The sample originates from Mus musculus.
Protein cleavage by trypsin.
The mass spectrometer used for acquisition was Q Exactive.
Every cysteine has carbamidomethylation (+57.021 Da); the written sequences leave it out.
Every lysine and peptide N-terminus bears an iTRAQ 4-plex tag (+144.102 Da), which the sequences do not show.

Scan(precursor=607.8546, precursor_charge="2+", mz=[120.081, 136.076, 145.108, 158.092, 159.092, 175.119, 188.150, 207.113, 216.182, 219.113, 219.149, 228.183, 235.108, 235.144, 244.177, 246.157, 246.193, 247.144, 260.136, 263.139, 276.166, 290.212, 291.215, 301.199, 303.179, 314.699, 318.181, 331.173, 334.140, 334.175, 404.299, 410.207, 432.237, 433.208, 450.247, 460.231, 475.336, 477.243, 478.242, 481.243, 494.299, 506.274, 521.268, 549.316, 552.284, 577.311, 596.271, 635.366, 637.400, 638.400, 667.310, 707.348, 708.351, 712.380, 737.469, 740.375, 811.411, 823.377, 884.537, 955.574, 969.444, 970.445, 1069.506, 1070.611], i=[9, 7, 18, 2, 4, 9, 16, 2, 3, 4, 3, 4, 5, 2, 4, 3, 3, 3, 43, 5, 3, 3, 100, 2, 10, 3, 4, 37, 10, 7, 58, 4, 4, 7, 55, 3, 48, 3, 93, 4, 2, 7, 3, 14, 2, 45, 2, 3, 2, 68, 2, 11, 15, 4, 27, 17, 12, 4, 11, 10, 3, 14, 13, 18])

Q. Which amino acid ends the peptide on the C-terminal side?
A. Lysine, written K.

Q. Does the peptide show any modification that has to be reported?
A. No, nothing to report.

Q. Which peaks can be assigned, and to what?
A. y(1) +K at 291.215; y(2) +I at 404.299; y(3) +A at 475.336; y(4) +Y at 638.400; y(5) +V at 737.469; y(6) +F at 884.537; y(7) +A at 955.574; b(1) +D at 260.136; b(2) +A at 331.173; b(3) +F at 478.242; b(4) +V at 577.311; b(5) +Y at 740.375; b(6) +A at 811.411; b(3)-H2O at 460.231; a(2) at 303.179; a(3) at 450.247; a(4) at 549.316; a(5) at 712.380; int(YA-CO) at 207.113; int(AF) at 219.113; int(FV-CO) at 219.149; int(YA) at 235.108; int(VY-CO) at 235.144; int(FV) at 247.144; int(VY) at 263.139; int(AFV) at 318.181; int(VYA) at 334.175; int(FVY) at 410.207; int(AFVY) at 481.243; imm F at 120.081; imm Y at 136.076; intact tag at 145.108

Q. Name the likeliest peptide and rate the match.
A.
1) DAFVYAIK 0.99

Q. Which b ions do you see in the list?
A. b1, b2, b3, b4, b5 and b6.

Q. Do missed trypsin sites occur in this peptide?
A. None were missed.

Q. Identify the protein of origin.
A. Transmembrane 9 superfamily member 3 (Tm9sf3, Q9ET30), residues 116 to 123.